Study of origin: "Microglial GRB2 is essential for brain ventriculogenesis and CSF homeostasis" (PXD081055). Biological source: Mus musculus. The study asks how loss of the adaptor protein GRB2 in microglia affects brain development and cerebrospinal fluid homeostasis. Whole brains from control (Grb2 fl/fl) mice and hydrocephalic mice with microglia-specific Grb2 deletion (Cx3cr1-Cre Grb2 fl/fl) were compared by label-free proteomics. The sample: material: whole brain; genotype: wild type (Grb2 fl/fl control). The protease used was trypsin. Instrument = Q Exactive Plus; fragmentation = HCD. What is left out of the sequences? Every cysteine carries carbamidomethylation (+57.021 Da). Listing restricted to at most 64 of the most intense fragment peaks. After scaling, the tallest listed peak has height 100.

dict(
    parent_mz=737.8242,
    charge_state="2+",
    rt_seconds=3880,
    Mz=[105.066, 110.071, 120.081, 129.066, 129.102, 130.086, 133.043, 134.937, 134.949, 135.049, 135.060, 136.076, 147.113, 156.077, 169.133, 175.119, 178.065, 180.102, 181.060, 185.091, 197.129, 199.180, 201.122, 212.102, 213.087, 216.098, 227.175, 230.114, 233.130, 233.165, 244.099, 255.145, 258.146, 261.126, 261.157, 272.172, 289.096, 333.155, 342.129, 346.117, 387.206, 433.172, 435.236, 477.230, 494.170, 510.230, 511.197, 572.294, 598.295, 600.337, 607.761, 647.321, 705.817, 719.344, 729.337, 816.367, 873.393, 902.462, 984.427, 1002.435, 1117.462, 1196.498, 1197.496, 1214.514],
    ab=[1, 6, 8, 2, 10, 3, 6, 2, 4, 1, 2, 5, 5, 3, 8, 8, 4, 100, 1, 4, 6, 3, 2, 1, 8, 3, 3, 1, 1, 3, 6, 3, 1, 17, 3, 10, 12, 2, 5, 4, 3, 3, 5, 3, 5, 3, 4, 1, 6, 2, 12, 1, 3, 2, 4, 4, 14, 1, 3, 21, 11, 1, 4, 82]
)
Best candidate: LM[Oxidation]PDEGSMYYPR
Estimated probability: 0.99
Modifications: oxidation on M2 | Chemical formula: C64H95N15O21S2 | Precursor mass error: +4.8 ppm | Taxon: Mus musculus | Measured neutral mass: 1473.634 Da
What each peak is: 136.076 [imm(Y)], 175.119 [y1], 185.091 [PD-CO internal], 197.129 [b2-CH4SO], 213.087 [PD internal], 233.130 [a2], 255.145 [y2-NH3], 261.126 [b2], 272.172 [y2], 342.129 [PDE internal], 435.236 [y3], 598.295 [y4], 607.761 [y10 2+], 705.817 [precursor-CH4SO 2+], 729.337 [y5], 816.367 [y6], 873.393 [y7], 984.427 [y8-H2O], 1002.435 [y8], 1117.462 [y9], 1196.498 [y10-H2O], 1197.496 [y10-NH3], 1214.514 [y10]